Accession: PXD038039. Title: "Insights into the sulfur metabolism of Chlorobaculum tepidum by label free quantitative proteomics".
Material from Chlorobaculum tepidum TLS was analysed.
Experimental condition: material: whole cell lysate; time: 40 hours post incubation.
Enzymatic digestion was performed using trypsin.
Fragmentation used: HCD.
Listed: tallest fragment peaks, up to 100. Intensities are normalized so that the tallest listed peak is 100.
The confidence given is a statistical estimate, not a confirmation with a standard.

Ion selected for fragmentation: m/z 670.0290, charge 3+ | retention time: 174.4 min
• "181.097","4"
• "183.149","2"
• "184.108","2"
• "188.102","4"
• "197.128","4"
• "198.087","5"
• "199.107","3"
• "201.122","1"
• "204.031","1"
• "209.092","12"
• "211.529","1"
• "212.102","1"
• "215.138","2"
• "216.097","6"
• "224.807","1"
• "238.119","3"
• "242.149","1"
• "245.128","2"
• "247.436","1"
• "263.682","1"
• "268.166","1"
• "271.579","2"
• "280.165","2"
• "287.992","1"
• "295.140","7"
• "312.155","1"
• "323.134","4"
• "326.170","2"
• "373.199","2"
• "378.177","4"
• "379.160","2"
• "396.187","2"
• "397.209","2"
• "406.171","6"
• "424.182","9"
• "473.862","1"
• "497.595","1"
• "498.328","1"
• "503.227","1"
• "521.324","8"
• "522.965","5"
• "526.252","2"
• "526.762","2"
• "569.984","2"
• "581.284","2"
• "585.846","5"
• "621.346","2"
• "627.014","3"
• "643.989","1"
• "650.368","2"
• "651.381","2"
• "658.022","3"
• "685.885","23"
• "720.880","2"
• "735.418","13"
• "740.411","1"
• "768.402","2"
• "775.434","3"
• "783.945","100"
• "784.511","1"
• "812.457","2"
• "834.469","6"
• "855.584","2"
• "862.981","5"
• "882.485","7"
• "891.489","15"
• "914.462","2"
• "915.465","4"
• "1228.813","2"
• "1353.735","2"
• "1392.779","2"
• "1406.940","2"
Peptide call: EPGGTPVAEEIRELLLER
ID confidence: near certain, 99%
Modifications: none
Molecular formula: C87H146N24O30
Monoisotopic mass: 2007.0637 Da
Intensity explained: 70%
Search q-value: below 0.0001
Protein: Thymidylate kinase (tmk, Q8KCU7)
Species: Chlorobaculum tepidum
Neutral mass: 2007.065 Da
Fragment assignments:
783.945	y13^2
685.885	y11^2
891.489	y16^2
735.418	y12^2
209.092	b2-H2O
424.182	b5-H2O
521.324	y8^2
882.485	y16-H2O^2
834.469	y14^2
216.097	int. GGT
585.846	y9^2
198.087	int. GGT-H2O
862.981	y15^2
197.128	int. PV
323.134	b4-H2O
627.014	y17^3
199.107	a2
775.434	y13-NH3^2
526.252	int. PVAEE
650.368	y10^2
1353.735	y11-NH3
397.209	int. PVAE
212.102	int. PGG
268.166	int. PVA